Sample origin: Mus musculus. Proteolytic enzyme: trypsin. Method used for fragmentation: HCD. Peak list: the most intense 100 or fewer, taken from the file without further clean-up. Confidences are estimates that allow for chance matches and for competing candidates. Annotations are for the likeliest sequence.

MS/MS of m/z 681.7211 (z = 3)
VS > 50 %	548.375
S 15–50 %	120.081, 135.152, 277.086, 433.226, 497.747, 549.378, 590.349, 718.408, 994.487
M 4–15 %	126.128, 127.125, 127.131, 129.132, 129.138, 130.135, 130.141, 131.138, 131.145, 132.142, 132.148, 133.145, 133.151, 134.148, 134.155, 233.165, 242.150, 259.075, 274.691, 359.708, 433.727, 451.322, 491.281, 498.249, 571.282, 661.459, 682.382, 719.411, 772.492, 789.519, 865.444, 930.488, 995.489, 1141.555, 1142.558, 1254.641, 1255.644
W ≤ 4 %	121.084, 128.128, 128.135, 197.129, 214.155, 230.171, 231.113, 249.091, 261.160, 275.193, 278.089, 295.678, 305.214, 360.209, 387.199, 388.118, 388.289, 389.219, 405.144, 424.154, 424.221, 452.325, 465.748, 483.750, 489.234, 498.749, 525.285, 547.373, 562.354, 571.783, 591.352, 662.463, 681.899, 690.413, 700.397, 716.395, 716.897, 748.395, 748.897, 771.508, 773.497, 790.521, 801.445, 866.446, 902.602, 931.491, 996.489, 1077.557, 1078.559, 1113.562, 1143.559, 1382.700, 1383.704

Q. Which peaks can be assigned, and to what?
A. [(451.322, "y1"), (548.375, "y2"), (274.691, "y2++"), (661.459, "y3"), (789.519, "y4"), (902.602, "y5"), (491.281, "b2"), (590.349, "b3"), (718.408, "b4"), (865.444, "b5"), (994.487, "b6"), (1141.555, "b7"), (1254.641, "b8"), (1382.700, "b9"), (771.508, "y4-H2O"), (772.492, "y4-NH3"), (700.397, "b4-H2O"), (801.445, "b5-CH4SO"), (930.488, "b6-CH4SO"), (1077.557, "b7-CH4SO"), (562.354, "a3"), (690.413, "a4"), (1113.562, "a7"), (214.155, "internal IQ-CO"), (233.165, "internal FI-CO"), (242.150, "internal IQ"), (249.091, "internal M[+15.9949]E-CO"), (259.075, "internal M[+15.9949]E-H2O"), (261.160, "internal FI"), (277.086, "internal M[+15.9949]E"), (389.219, "internal FIQ"), (405.144, "internal QM[+15.9949]E"), (424.154, "internal M[+15.9949]EF"), (120.081, "immonium F"), (305.214, "whole tag"), (126.128, "tag reporter"), (127.125, "tag reporter"), (127.131, "tag reporter"), (128.128, "tag reporter"), (128.135, "tag reporter"), (129.132, "tag reporter"), (129.138, "tag reporter"), (130.135, "tag reporter"), (130.141, "tag reporter"), (131.138, "tag reporter"), (131.145, "tag reporter"), (132.142, "tag reporter"), (132.148, "tag reporter"), (133.145, "tag reporter"), (133.151, "tag reporter"), (134.148, "tag reporter"), (134.155, "tag reporter"), (135.152, "tag reporter"), (121.084, "immonium F M+1"), (275.193, "y2++ M+1"), (278.089, "internal M[+15.9949]E M+1"), (452.325, "y1 M+1"), (549.378, "y2 M+1"), (591.352, "b3 M+1"), (662.463, "y3 M+1"), (719.411, "b4 M+1"), (773.497, "y4-NH3 M+1"), (790.521, "y4 M+1"), (866.446, "b5 M+1"), (931.491, "b6-CH4SO M+1"), (995.489, "b6 M+1"), (996.489, "b6 M+2"), (1078.559, "b7-CH4SO M+1"), (1142.558, "b7 M+1"), (1143.559, "b7 M+2"), (1255.644, "b8 M+1"), (1383.704, "b9 M+1")]

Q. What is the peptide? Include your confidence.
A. [+304.2071]-GEVQM[+15.9949]EFIQLPK[+304.2071]
Chance of being right: 0.99

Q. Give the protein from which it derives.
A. Microtubule-associated protein 2 (Map2, P20357), residues 1196 to 1207.

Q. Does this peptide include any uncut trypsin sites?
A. The peptide contains none.

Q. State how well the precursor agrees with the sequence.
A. The computed m/z is 681.7195; the error is therefore +2.3 ppm.